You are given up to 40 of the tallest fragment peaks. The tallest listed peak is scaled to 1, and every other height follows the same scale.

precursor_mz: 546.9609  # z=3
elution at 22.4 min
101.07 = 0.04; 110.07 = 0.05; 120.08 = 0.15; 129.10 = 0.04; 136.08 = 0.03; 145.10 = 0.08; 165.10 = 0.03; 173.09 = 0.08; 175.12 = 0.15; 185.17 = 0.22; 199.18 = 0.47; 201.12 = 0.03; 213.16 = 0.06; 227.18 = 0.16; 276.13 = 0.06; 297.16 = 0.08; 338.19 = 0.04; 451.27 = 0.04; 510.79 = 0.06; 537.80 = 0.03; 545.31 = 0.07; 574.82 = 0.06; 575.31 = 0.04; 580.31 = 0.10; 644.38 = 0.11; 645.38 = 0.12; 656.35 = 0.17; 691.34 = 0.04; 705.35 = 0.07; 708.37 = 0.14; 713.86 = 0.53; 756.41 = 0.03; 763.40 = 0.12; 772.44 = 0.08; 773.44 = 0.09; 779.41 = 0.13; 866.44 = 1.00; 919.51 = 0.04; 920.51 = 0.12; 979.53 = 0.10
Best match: LVDYQALKDFRDR
How sure: 99%
Mods: none | Monoisotopic mass: 1637.8526 Da | Cleavages seen: 7 of 12 | Protein match: Pyruvate:ferredoxin oxidoreductase (DEACI_1074, A0A8S0WWS8) | Protein's organism: Acididesulfobacillus acetoxydans | Observed mass: 1637.861 Da | Residues the ladder does not order: A6-D9, F10-D12
Identified fragments:
101.07 = 0.04 "immonium Q"; 110.07 = 0.05 "?"; 120.08 = 0.15 "immonium F"; 129.10 = 0.04 "?"; 136.08 = 0.03 "immonium Y"; 145.10 = 0.08 "?"; 165.10 = 0.03 "?"; 173.09 = 0.08 "?"; 175.12 = 0.15 "y1+"; 185.17 = 0.22 "a2+"; 199.18 = 0.47 "?"; 201.12 = 0.03 "?"; 213.16 = 0.06 "b2+"; 227.18 = 0.16 "?"; 276.13 = 0.06 "?"; 297.16 = 0.08 "y4++"; 338.19 = 0.04 "?"; 451.27 = 0.04 "?"; 510.79 = 0.06 "y8++"; 537.80 = 0.03 "?"; 545.31 = 0.07 "?"; 574.82 = 0.06 "y9++"; 575.31 = 0.04 "y4-H2O+"; 580.31 = 0.10 "?"; 644.38 = 0.11 "?"; 645.38 = 0.12 "?"; 656.35 = 0.17 "y10++"; 691.34 = 0.04 "?"; 705.35 = 0.07 "y11-NH3++"; 708.37 = 0.14 "?"; 713.86 = 0.53 "y11++"; 756.41 = 0.03 "?"; 763.40 = 0.12 "y12++"; 772.44 = 0.08 "?"; 773.44 = 0.09 "?"; 779.41 = 0.13 "?"; 866.44 = 1.00 "?"; 919.51 = 0.04 "?"; 920.51 = 0.12 "?"; 979.53 = 0.10 "?"
Likely also present: LLSAQELYR, 2+, precursor 546.81. Ions: 227.18 = b2+, 338.19 = y2+, 451.27 = y3+, 580.31 = y4+, 708.37 = y5+, 779.41 = y6+, 866.44 = y7+, 979.53 = y8+

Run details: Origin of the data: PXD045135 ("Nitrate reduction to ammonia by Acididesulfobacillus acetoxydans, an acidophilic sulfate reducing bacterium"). The sample was sourced from Acididesulfobacillus acetoxydans. Experimental condition: strain: DSM 29876; material: cells; medium: anoxic basal medium with glycerol and yeast extract; time: mid-exponential phase; treatment: nitrate as electron acceptor (20 mM nitrate). Digested with trypsin. The fragmentation method was HCD, and the measurements were made on Orbitrap Exploris 480.